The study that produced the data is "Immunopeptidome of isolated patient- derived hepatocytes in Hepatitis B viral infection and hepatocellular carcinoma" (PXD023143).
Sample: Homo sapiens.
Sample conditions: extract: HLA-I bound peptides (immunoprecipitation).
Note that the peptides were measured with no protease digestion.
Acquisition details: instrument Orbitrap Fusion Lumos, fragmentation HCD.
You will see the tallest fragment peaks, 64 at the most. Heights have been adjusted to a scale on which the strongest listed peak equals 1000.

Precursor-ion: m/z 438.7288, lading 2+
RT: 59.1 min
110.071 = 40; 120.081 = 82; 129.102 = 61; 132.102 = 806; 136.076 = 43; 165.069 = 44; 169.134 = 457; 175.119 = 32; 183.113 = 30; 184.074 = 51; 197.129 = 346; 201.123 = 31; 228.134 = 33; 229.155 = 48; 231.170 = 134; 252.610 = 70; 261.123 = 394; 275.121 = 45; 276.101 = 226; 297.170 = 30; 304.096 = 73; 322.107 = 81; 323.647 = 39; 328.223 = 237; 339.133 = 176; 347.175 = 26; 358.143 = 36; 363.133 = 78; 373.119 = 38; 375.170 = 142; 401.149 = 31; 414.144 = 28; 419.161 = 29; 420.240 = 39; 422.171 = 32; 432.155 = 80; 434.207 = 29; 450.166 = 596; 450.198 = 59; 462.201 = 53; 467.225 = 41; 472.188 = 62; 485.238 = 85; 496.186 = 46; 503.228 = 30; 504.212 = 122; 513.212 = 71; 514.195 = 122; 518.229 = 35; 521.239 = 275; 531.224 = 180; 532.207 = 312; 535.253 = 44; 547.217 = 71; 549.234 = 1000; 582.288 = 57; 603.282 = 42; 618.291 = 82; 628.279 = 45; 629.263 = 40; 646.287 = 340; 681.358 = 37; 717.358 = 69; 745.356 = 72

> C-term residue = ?
It is leucine or isoleucine (L/I).

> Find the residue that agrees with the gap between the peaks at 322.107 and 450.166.
Gap: 128.059 | Match: glutamine (Q) | Residue mass: 128.059

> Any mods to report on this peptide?
Yes. On the peptide: oxidation on M3.

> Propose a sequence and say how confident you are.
{"SSM[+15.9949]QVPVI": "99%"}

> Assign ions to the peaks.
y1 132.102, int. VP-CO 169.134, int. VP 197.129, int. QV 228.134, y2 231.170, int. M[+15.9949]Q 276.101, b3-H2O 304.096, b3 322.107, y3 328.223, int. SM[+15.9949]Q 363.133, int. M[+15.9949]QV 375.170, a4 422.171, b4-H2O 432.155, b4 450.166, int. SM[+15.9949]QV 462.201, b5-CH4SO 485.238, a5 521.239, b5-H2O 531.224, b5-NH3 532.207, b5 549.234, b6-CH4SO 582.288, a6 618.291, b6-H2O 628.279, b6-NH3 629.263, b6 646.287, b7-CH4SO 681.358, a7 717.358, b7 745.356

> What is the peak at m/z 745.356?
That peak, m/z 745.356, is b7: the first 7 residues (SSMQVPV), charge 1+.

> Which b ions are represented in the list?
b3, b4, b5, b6 and b7.

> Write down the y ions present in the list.
y1, y2 and y3.